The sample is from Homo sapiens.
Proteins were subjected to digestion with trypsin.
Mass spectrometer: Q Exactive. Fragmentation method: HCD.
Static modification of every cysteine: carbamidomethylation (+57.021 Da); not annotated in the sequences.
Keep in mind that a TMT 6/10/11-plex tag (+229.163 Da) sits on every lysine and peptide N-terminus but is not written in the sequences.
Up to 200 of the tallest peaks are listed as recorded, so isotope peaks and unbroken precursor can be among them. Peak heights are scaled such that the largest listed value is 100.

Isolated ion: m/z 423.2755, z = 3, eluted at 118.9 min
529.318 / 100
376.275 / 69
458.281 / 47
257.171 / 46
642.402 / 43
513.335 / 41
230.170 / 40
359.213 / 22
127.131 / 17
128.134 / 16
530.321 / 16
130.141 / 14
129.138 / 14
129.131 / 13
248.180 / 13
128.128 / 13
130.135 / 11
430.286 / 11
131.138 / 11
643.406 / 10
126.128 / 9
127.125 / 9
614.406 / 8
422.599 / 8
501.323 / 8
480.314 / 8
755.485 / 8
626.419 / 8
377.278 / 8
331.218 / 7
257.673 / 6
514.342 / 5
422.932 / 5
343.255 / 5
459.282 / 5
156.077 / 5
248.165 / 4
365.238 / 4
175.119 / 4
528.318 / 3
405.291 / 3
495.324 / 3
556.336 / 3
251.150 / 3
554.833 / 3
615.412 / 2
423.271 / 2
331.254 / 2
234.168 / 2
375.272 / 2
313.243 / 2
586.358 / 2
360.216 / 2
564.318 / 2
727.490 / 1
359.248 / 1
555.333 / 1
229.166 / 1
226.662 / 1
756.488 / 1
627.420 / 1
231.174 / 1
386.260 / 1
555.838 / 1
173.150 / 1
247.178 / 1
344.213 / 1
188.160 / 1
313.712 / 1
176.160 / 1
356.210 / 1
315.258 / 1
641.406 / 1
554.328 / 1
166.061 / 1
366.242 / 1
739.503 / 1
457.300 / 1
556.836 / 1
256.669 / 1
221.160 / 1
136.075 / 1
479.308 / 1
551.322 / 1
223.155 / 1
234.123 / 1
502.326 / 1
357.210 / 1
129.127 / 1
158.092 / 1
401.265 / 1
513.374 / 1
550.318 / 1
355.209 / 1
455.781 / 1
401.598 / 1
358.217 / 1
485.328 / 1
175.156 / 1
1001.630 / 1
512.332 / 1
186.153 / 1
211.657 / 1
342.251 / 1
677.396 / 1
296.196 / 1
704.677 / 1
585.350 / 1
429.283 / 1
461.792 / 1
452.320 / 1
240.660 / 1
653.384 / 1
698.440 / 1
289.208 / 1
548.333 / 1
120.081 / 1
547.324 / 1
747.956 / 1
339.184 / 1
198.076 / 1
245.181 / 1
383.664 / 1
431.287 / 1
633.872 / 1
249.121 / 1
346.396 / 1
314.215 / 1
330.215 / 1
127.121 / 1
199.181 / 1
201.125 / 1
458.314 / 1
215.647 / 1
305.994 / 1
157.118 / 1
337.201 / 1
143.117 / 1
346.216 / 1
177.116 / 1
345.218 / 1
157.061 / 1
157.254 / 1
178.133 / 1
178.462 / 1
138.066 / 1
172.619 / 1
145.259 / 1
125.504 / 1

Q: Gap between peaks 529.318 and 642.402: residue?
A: Observed difference: 113.084. Matching residue: leucine or isoleucine (L/I). Residue mass: 113.084.

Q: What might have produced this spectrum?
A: EVALLHK
Assignment confidence: 0.95

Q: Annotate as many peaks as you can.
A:
529.32: b3
376.28: y1
458.28: b2
257.17: y2 2+
642.40: b4
513.34: y2
230.17: cleaved tag
359.21: b1
127.13: reporter ion
128.13: reporter ion
530.32: b3 isotope
130.14: reporter ion
129.14: reporter ion
129.13: reporter ion
128.13: reporter ion
130.14: reporter ion
430.29: a2
131.14: reporter ion
643.41: b4 isotope
126.13: reporter ion
127.13: reporter ion
614.41: a4
501.32: a3
755.49: b5
626.42: y3
377.28: y1 isotope
331.22: a1
257.67: y2 2+ isotope
514.34: y2 isotope
459.28: b2 isotope
495.32: y2-H2O
251.15: int(LH)
615.41: a4 isotope
360.22: b1 isotope
727.49: a5
359.25: y1-NH3
756.49: b5 isotope
627.42: y3 isotope
231.17: cleaved tag isotope
313.71: y3 2+
739.50: y4
223.16: int(LH-CO)
502.33: a3 isotope
129.13: reporter ion
431.29: a2 isotope
314.22: y3 2+ isotope
127.12: reporter ion

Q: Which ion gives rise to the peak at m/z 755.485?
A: The peak at m/z 755.485 is assigned to b5, which represents the first 5 residues (EVALL), charge 1+.

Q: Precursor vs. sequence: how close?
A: The expected m/z is 423.2761, making the error -1.5 ppm.

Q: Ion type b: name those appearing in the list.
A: b1, b2, b3, b4 and b5.